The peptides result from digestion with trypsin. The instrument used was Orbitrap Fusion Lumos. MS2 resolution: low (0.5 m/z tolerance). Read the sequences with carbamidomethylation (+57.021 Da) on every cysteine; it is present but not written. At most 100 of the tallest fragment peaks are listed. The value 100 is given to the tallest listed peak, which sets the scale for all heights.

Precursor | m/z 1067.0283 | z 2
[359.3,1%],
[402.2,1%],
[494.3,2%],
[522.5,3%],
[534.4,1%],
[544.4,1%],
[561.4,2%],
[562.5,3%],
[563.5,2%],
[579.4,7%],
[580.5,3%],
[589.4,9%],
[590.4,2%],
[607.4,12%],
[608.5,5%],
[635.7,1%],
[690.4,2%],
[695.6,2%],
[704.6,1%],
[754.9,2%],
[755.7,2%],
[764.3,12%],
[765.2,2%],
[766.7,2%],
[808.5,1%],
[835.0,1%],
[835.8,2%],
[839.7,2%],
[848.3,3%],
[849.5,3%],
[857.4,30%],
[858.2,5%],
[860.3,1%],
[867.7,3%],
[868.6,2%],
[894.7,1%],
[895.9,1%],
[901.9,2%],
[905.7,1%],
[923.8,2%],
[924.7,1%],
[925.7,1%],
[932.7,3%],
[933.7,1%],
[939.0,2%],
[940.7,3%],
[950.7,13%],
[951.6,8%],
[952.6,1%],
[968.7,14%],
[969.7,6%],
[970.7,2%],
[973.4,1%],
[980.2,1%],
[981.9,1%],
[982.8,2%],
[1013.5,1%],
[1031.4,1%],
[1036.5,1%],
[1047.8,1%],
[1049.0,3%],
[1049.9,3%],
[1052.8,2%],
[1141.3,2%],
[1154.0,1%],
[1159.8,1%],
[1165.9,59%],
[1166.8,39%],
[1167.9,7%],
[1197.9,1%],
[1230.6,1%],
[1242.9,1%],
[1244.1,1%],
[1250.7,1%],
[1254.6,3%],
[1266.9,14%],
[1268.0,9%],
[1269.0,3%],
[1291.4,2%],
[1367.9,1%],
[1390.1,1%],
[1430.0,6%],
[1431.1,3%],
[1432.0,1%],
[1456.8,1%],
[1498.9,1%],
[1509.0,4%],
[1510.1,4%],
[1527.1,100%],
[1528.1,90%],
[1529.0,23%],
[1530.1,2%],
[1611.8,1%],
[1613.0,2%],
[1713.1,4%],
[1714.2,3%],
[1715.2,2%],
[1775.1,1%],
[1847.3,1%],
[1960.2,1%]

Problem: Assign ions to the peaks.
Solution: 1527.1 (y(13)); 1528.1 (y(13) 13C); 1165.9 (y(10)); 1166.8 (y(10) 13C); 857.4 (y(14)++); 1266.9 (y(11)); 968.7 (b(8)); 950.7 (b(8)-H2O); 764.3 (y(13)++); 607.4 (b(5)); 589.4 (b(5)-H2O); 1268.0 (y(11) 13C); 579.4 (a(5)); 969.7 (b(8) 13C); 1430.0 (y(12)); 608.5 (b(5) 13C); 1509.0 (y(13)-H2O); 1510.1 (y(13)-H2O 13C); 1713.1 (y(14)); 940.7 (a(8)); 867.7 (b(7)); 1714.2 (y(14) 13C); 848.3 (y(14)-H2O++); 522.5 (y(4)); 1431.1 (y(12) 13C); 868.6 (b(7) 13C); 590.4 (b(5)-H2O 13C); 1367.9 (b(12)); 635.7 (y(5)); 1498.9 (b(13)); 894.7 (y(7))

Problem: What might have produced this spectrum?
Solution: LGSYWPYTPSSQMLYALR
Reliability: secure

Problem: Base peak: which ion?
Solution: m/z 1527.1 is identified as y(13), representing the last 13 residues (PYTPSSQMLYALR), charge 1+.